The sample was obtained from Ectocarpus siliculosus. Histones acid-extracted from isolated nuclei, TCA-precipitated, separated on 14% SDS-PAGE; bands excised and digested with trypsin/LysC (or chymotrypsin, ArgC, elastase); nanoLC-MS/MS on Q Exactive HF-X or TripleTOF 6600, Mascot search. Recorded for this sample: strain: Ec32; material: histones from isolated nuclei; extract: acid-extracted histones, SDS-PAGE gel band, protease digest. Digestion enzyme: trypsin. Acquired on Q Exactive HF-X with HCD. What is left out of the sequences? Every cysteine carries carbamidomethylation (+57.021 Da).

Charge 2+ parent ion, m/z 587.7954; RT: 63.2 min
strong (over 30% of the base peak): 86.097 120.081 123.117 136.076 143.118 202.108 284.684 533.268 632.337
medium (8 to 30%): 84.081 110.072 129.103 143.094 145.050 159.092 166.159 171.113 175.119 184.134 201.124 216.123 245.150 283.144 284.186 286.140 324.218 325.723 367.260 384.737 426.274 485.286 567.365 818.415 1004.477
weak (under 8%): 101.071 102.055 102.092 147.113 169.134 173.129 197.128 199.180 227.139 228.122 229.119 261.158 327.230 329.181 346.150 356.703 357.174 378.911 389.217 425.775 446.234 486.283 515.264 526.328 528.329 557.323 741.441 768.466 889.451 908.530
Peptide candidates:
1. GLDAWVSAAER (prob. 0.99)
Formula: C51H79N15O17
Monoisotopic mass: 1173.5778 Da
Precursor mass error: -1.4 ppm
Share of listed intensity explained: 30%
Protein match: Sarcosine-dimethylglycine methyltransferase (Esi_0700_0001, D7G5Z7)
Neutral mass: 1173.576 Da
What each peak is:
  175.119 y1
  446.234 y4
  533.268 y5
  632.337 y6
  818.415 y7
  889.451 y8
  1004.477 y9
  171.113 b2
  286.140 b3
  357.174 b4
  143.118 a2
  329.181 a4
  86.097 imm(L/I)
  102.055 imm(E)
  159.092 imm(W)